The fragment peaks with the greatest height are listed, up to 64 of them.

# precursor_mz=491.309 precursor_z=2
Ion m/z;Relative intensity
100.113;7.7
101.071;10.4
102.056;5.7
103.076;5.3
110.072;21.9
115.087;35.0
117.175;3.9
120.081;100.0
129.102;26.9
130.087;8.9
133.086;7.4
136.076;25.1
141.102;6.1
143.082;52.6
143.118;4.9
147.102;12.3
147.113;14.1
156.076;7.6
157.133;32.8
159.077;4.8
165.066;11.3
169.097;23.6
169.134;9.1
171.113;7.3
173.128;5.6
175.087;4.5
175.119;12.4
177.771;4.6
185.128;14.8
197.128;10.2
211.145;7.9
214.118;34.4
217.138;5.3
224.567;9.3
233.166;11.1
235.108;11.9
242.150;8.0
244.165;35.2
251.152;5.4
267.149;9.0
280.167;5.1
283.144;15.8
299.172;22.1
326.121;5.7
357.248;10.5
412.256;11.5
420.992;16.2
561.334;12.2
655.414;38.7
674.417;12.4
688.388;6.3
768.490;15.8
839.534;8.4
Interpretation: AAALGLQLPK
Probability: 0.99
PTMs: none
Calculated monoisotopic mass: 980.6019 Da
Share of listed intensity explained: 41%
Cleavages seen: 6 of 9
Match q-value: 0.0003
Residues whose order the peaks leave open: G5-Q7
Interpreted peaks: {"immonium Q": 101.071, "a_2": 115.087, "y_1-H2O": 129.102, "y_1-NH3": 130.087, "b_2": 143.082, "y_1": 147.113, "b_3": 214.118, "ALG internal": 242.150, "y_2": 244.165, "GLQ internal": 299.172, "y_3": 357.248, "LGLQ internal": 412.256, "y_6": 655.414, "y_7": 768.490, "y_8": 839.534}

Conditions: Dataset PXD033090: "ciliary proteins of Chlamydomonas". The sample under study is from Chlamydomonas reinhardtii. The proteins had been digested by trypsin. Acquisition details: instrument Q Exactive HF, fragmentation HCD.